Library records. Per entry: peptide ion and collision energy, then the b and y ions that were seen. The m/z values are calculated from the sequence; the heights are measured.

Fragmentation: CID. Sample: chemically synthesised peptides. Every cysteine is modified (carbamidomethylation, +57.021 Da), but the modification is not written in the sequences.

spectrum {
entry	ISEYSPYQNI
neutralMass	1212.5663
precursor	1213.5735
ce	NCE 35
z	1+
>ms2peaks
- 493.229 (1) "b4"
- 537.267 (3) "y4"
- 580.261 (2) "b5"
- 634.320 (100) "y5"
- 677.314 (3) "b6"
- 721.352 (40) "y6"
- 840.377 (7) "b7"
- 884.415 (14) "y7"
- 968.436 (39) "b8"
- 1013.457 (11) "y8"
- 1082.479 (73) "b9"
- 1100.490 (96) "y9"
}

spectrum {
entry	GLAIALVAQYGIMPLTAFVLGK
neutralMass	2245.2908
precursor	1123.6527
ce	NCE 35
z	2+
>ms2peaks
- 355.234 (2) "b4"
- 416.287 (8) "y4"
- 426.271 (6) "b5"
- 539.355 (5) "b6"
- 563.355 (9) "y5"
- 595.354 (3) "y11++"
- 623.865 (5) "y12++"
- 634.392 (5) "y6"
- 638.424 (17) "b7"
- 705.397 (3) "y13++"
- 709.461 (11) "b8"
- 735.440 (9) "y7"
- 769.426 (9) "y14++"
- 804.945 (6) "y15++"
- 837.519 (13) "b9"
- 848.524 (5) "y8"
- 854.479 (4) "y16++"
- 945.577 (100) "y9"
- 946.539 (62) "y18++"
- 1000.583 (48) "b10"
- 1003.081 (9) "y19++"
- 1038.600 (13) "y20++"
- 1057.604 (36) "b11"
- 1076.617 (80) "y10"
- 1095.142 (7) "y21++"
- 1170.688 (55) "b12"
- 1189.701 (38) "y11"
- 1246.723 (84) "y12"
- 1301.729 (45) "b13"
- 1398.781 (5) "b14"
- 1409.786 (29) "y13"
- 1511.865 (3) "b15"
- 1537.845 (10) "y14"
- 1608.882 (18) "y15"
- 1612.913 (2) "b16"
- 1683.950 (6) "b17"
- 1707.950 (4) "y16"
- 1821.034 (2) "y17"
- 1831.019 (3) "b18"
- 1930.087 (6) "b19"
}

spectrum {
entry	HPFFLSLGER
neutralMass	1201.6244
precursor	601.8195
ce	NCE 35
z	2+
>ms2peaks
- 175.119 (1) "y1"
- 235.119 (52) "b2"
- 361.183 (3) "y3"
- 365.190 (3) "b6++"
- 382.187 (1) "b3"
- 474.267 (3) "y4"
- 529.256 (1) "b4"
- 533.290 (94) "y9++"
- 561.299 (8) "y5"
- 642.340 (1) "b5"
- 674.383 (9) "y6"
- 821.452 (42) "y7"
- 842.456 (1) "b7"
- 968.520 (100) "y8"
- 1028.520 (3) "b9"
- 1065.573 (25) "y9"
}

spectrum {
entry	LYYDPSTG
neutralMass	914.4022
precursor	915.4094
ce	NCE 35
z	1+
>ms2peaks
- 277.155 (3) "b2"
- 361.172 (79) "y4"
- 440.218 (6) "b3"
- 476.199 (32) "y5"
- 555.245 (22) "b4"
- 639.262 (24) "y6"
- 652.298 (13) "b5"
- 739.330 (18) "b6"
- 802.325 (3) "y7"
- 840.377 (100) "b7"
}